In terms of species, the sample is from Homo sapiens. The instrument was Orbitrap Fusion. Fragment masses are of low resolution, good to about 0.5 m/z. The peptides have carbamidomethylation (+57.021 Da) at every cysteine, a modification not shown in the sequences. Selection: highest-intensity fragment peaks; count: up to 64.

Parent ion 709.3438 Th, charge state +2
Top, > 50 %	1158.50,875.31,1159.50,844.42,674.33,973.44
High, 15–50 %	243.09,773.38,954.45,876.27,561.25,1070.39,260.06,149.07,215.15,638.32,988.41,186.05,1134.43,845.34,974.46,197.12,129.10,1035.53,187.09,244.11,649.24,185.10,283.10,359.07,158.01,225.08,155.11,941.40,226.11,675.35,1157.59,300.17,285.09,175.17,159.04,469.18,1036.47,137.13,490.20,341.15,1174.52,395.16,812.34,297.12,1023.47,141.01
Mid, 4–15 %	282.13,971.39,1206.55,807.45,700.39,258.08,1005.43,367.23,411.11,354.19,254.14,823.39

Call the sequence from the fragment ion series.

Neutral precursor mass: 1416.673 Da, from m/z 709.3438 at charge 2+.

y series, C-terminal end first, starting from the mass of water plus a proton (19.018):
y? 185.10: +166.08 = an unread stretch
y? 359.07: +173.97 = a gap consistent with S + S
y? 490.20: +131.13 = M
y? 561.25: +71.05 = A
y? 674.33: +113.08 = L/I
y? 773.38: +99.05 = V
y? 844.42: +71.04 = A
y? 973.44: +129.02 = E
y? 1158.50: +185.06 = possibly A + N, or G + K/Q (order not shown)
From the end of the y ladder to the whole peptide (MH+): 259.18 = possibly C(+57.02) + V, or K/Q + M (order not shown)

From these steps alone: [gap 259.18][gap 185.06]EAVLAM[gap 173.97][gap 166.08]. Mass does not tell L from I, so L stands for either.

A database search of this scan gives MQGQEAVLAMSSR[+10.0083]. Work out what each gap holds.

The gap of 259.18 is MQ, calculated 259.099.
The gap of 185.06 is GQ, calculated 185.080.
The gap of 173.97 is SS, calculated 174.064.
The gap of 166.08 is R[+10.0083], calculated 166.109.
Its calculated mass is 1416.673 Da, and the precursor gives 1416.673.

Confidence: 99%
Peak identities: 185.10 [y1], 243.09 [b2-NH3], 254.14 [y2-H2O], 260.06 [b2], 341.15 [y3-H2O], 359.07 [y3], 490.20 [y4], 561.25 [y5], 674.33 [y6], 675.35 [y6+i], 700.39 [p-H2O(2+)], 773.38 [y7], 844.42 [y8], 845.34 [y8+i], 973.44 [y9], 974.46 [y9+i], 1158.50 [y11], 1159.50 [y11+i]